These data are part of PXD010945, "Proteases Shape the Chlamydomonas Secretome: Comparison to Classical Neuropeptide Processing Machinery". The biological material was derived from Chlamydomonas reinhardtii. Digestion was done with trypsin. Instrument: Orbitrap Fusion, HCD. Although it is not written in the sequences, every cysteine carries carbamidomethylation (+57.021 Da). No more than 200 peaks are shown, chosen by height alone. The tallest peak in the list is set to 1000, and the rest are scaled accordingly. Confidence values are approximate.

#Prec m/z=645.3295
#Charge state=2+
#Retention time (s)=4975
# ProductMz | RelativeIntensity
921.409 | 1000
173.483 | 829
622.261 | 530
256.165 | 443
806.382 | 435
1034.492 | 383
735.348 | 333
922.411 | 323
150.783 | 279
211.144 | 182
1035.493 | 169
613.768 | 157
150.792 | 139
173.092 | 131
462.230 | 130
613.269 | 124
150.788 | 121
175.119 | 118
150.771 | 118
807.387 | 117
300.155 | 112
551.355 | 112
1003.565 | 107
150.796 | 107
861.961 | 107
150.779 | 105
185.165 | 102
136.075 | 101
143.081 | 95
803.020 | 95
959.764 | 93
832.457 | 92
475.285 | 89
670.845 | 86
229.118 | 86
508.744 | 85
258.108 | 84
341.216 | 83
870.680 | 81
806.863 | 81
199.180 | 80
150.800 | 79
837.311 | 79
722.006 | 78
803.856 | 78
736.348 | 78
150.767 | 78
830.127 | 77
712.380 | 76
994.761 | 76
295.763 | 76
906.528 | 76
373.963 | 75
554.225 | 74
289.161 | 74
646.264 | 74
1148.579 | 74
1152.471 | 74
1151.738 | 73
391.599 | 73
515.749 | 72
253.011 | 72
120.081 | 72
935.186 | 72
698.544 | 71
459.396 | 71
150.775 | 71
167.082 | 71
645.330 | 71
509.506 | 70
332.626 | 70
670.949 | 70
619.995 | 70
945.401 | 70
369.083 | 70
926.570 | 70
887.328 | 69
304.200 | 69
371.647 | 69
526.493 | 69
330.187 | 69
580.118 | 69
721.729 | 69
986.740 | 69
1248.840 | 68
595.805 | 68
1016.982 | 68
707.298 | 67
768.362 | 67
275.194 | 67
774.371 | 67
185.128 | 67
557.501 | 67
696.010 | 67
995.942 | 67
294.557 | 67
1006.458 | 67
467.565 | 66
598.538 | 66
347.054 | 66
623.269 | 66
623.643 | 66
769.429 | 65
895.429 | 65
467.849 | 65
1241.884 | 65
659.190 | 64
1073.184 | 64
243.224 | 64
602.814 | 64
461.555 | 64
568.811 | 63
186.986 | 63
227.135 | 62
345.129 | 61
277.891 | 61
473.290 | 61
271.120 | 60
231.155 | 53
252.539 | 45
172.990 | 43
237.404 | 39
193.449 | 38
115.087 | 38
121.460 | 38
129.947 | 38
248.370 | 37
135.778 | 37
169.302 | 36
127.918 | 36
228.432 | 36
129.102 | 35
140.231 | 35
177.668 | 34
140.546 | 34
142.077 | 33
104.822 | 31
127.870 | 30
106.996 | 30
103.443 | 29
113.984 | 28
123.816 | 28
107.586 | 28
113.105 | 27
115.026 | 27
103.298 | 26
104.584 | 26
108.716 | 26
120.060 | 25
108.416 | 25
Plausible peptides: {"AALLDAICGTER": "high"}
Modified residues: only the fixed ones
Elemental formula: C53H92N16O19S
Monoisotopic mass: 1288.6445 Da
Precursor mass error: -0.1 ppm
Intensity explained: 31%
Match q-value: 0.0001
Species: Chlamydomonas reinhardtii
Observed mass: 1288.644 Da
Matched peaks:
  921.409 y8
  622.261 y5
  256.165 b3
  806.382 y7
  1034.492 y9
  735.348 y6
  922.411 y8 isotope
  1035.493 y9 isotope
  462.230 y4
  175.119 y1
  807.387 y7 isotope
  300.155 LDA internal
  143.081 b2
  508.744 y9-H2O^2+
  736.348 y6 isotope
  645.330 prec^2+
  623.269 y5 isotope
  115.087 a2